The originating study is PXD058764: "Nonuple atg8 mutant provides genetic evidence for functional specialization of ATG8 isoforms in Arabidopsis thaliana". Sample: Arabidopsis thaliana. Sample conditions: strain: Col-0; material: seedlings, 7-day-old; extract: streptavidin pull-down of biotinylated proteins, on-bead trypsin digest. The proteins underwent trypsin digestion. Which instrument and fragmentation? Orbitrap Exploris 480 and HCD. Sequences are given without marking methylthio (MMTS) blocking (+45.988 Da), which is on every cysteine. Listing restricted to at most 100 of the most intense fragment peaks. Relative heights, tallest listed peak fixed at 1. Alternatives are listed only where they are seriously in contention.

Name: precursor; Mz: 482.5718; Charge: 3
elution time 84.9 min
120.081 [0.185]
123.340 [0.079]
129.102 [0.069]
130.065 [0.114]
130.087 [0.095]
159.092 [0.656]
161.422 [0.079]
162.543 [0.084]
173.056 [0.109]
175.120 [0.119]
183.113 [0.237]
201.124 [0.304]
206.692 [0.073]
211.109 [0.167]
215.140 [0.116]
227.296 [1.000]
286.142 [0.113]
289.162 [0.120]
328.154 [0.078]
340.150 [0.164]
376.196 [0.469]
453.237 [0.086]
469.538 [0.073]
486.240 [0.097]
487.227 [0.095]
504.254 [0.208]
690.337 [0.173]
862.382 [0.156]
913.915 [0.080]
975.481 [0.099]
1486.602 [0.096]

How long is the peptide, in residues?
The peptide is 13 residues long.

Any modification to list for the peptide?
No, there is none to report.

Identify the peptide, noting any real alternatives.
EVELLGDWQSGGR
Match probability: 0.99

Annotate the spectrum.
mz,ion
159.092,imm(W)
173.056,internal GD
175.120,y1
201.124,a2
211.109,b2-H2O
286.142,internal LGD
289.162,y3
340.150,b3-H2O
376.196,y4
453.237,b4-H2O
486.240,y5-H2O
487.227,y5-NH3
504.254,y5
690.337,y6
862.382,y8
975.481,y9

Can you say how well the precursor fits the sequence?
Error -0.8 ppm vs. calculated m/z 482.5722.

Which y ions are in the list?
y1, y3, y4, y5, y6, y8 and y9.

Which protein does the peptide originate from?
At5g23680 (MQM1.5, Q9LSZ8), residues 218 to 230; it is shared, with other genes numbering 1.